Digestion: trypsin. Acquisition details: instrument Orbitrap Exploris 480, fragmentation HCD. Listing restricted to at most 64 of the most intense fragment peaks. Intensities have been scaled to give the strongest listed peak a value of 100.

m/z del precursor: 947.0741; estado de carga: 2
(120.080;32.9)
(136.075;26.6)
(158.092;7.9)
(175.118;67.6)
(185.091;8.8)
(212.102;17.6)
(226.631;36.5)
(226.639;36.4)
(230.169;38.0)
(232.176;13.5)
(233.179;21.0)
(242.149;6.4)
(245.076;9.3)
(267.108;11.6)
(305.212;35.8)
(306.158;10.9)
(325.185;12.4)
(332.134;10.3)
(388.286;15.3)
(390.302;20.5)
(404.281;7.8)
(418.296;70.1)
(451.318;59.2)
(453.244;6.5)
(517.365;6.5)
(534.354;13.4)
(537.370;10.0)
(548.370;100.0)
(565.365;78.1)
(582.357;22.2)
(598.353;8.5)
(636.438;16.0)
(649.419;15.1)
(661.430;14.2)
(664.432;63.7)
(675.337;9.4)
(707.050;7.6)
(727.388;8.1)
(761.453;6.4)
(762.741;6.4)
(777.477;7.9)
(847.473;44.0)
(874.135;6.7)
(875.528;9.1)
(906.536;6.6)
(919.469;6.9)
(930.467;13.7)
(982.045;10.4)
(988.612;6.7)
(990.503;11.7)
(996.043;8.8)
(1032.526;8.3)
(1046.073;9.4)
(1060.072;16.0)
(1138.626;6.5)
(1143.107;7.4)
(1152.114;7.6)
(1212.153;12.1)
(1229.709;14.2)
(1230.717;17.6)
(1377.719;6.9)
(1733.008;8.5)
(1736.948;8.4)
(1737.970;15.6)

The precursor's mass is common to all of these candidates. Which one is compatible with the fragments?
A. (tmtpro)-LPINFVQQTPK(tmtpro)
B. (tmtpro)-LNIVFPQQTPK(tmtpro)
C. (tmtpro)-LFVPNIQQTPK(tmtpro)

The peptide is (tmtpro)-LFVPNIQQTPK(tmtpro) (C).

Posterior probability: 99%
Explained peaks:
120.080  immonium F
212.102  PN internal
242.149  IQ internal
305.212  whole tag
325.185  PNI internal
390.302  a1
418.296  b1
451.318  y1
453.244  PNIQ internal
537.370  a2
548.370  y2
565.365  b2
636.438  a3
649.419  y3
664.432  b3
777.477  y4
875.528  b5
988.612  b6
1229.709  y8
1230.717  y8 iso1